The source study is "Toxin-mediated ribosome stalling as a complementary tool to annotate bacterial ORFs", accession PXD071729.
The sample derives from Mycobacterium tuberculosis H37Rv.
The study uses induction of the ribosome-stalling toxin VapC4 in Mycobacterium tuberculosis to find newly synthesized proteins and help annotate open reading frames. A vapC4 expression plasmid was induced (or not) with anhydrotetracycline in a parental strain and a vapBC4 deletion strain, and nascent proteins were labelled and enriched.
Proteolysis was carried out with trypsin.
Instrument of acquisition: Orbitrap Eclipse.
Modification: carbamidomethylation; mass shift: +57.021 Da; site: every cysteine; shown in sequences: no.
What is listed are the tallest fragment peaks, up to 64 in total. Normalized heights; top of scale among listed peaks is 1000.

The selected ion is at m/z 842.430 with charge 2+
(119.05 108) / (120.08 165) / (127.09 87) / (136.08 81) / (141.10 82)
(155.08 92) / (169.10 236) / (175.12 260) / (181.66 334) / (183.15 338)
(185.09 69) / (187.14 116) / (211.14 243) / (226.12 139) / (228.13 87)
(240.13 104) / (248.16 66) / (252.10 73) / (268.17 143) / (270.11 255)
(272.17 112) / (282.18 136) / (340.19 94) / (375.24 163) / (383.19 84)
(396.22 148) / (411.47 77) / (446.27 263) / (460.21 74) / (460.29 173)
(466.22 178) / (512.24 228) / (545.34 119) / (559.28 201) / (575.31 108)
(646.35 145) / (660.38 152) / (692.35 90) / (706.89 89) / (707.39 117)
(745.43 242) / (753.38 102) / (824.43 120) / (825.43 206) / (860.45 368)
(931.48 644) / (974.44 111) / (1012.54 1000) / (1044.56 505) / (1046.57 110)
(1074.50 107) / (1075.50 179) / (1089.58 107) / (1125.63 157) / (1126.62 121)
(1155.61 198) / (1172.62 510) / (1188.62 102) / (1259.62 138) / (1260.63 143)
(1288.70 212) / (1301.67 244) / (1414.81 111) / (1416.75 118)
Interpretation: DGPLEQLADVADTLAR - 99%
Modified residues: none
Calculated monoisotopic mass: 1682.8475 Da
Cleavages seen: 11 of 15
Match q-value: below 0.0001
Measured neutral mass: 1682.845 Da
Peak assignments:
y1	175.12
b3-H2O	252.10
internal GPL	268.17
b3	270.11
internal PLE	340.19
b4	383.19
y4	460.29
b5	512.24
y5	575.31
y6	646.35
y7	745.43
b7	753.38
y8	860.45
y9	931.48
y10	1044.56
y11-NH3	1155.61
y11	1172.62
y12	1301.67